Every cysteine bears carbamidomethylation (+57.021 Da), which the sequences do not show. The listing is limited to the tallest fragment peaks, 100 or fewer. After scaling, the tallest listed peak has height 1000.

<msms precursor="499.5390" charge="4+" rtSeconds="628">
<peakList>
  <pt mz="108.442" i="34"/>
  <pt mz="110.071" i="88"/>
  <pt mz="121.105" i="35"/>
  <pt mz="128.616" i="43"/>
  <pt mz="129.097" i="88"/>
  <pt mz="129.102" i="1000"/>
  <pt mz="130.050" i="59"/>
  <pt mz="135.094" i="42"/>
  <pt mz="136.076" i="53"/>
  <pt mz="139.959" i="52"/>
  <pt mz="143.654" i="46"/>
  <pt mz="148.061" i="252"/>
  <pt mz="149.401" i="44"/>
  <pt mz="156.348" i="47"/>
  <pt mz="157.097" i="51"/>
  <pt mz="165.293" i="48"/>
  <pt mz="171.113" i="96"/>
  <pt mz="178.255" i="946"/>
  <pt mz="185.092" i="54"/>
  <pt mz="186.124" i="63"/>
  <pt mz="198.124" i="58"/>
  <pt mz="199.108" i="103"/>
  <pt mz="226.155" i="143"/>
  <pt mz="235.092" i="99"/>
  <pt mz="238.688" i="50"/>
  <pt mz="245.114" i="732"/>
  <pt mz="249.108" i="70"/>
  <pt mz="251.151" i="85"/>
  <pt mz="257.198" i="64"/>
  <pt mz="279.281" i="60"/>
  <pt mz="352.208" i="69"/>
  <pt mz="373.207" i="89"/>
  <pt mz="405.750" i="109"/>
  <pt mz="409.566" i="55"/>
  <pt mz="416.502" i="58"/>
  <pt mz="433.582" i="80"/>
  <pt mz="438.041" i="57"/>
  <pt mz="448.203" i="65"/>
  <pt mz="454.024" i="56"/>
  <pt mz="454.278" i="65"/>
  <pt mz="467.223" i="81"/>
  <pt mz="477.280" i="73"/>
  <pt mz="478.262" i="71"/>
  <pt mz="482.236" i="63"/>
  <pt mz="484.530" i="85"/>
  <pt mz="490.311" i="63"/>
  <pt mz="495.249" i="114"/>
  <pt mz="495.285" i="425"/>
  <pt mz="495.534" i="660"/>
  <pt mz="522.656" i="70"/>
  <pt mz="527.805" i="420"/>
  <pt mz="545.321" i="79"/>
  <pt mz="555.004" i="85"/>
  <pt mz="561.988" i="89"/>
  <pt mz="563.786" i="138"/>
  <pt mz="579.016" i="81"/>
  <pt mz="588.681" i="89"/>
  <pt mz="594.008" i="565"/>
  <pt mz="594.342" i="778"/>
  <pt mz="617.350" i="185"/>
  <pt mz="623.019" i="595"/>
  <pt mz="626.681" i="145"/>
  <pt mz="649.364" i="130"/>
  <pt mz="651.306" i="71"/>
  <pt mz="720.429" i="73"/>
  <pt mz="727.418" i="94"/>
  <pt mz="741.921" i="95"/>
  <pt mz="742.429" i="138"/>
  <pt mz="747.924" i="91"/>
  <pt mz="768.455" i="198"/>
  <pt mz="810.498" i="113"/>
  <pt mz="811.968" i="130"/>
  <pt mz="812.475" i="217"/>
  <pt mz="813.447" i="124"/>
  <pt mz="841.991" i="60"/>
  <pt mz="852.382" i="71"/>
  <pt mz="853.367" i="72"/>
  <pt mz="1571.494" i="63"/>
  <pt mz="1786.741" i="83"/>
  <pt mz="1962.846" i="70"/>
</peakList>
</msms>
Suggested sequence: KSPSLGKKDARQTPKKPE 98%
Calculated mass: 1994.1273 Da; Precursor error: -0.2 ppm; Backbone bonds with an ion: 10 of 17; Protein: Ribosomal L1 domain-containing protein 1 (RSL1D1, O76021); Location: 442-459
Peak labels: y1 at 148.061 | y2 at 245.114 | y3 at 373.207 | y9²⁺ at 527.805 | y9³⁺ at 352.208 | y11²⁺ at 649.364 | y13²⁺ at 741.921 | y15²⁺ at 841.991 | y16³⁺ at 594.008 | y17³⁺ at 623.019 | b3²⁺ at 157.097 | b14²⁺ at 747.924 | b15²⁺ at 811.968 | y1-H2O at 130.050 | b2-H2O at 198.124 | b2-NH3 at 199.108 | precursor-NH3⁴⁺ at 495.285 | precursor-NH3⁴⁺ M+1 at 495.534 | y16³⁺ M+1 at 594.342 | y13²⁺ M+1 at 742.429 | b15²⁺ M+1 at 812.475

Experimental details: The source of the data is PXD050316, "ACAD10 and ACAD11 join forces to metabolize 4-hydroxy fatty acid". Biological source: Homo sapiens. Recorded for this sample: material: cell lysate affinity pull-down; extract: anti-HA pull-down. The sample was digested using Glu-C. Fragment spectra were generated by HCD and measured on Orbitrap Fusion Lumos.